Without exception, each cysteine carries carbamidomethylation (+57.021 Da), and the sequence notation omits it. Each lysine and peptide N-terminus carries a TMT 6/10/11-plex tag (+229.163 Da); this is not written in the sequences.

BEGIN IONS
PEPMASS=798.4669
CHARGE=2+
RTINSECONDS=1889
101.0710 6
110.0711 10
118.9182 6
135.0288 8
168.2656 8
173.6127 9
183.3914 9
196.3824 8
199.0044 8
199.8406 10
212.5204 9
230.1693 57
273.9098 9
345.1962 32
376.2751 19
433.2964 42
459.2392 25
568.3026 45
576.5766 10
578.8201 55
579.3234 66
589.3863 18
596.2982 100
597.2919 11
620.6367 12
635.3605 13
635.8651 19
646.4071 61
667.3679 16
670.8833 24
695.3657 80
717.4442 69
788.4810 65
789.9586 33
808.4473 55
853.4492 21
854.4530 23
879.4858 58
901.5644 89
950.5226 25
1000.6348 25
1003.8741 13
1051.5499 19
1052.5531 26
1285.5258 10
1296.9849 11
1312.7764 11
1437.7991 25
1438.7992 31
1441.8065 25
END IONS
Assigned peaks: 110.0711 = immonium H, 230.1693 = tag ion, 345.1962 = b1, 376.2751 = y1, 433.2964 = y2, 459.2392 = b2, 568.3026 = a3, 589.3863 = y4, 596.2982 = b3, 646.4071 = y5, 667.3679 = a4, 695.3657 = b4, 717.4442 = y6, 788.4810 = y7, 789.9586 = prec-NH3 2+, 808.4473 = b5, 879.4858 = b6, 901.5644 = y8, 950.5226 = b7, 1000.6348 = y9
Sequences that fit: {"DNHVLAAGGVGK": "99%"}
Mods: only the fixed ones; Elemental formula: C64[13C]8H120N18[15N]2O20; Monoisotopic mass: 1594.9197 Da; Precursor error: -0.3 ppm; Share of listed intensity explained: 64%; Backbone bonds with an ion: 10 of 11; Protein match: Nicotinate-nucleotide pyrophosphorylase [carboxylating] (QPRT, A0ABI8AAB2); Precursor neutral mass: 1594.919 Da; Residues the ladder does not order: G9-V10

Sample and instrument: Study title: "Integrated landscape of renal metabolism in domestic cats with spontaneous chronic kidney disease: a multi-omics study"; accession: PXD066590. Sample from Felis catus. Sample details: material: kidney cortex. Digestion protease: trypsin. Data were collected on Orbitrap Fusion Lumos.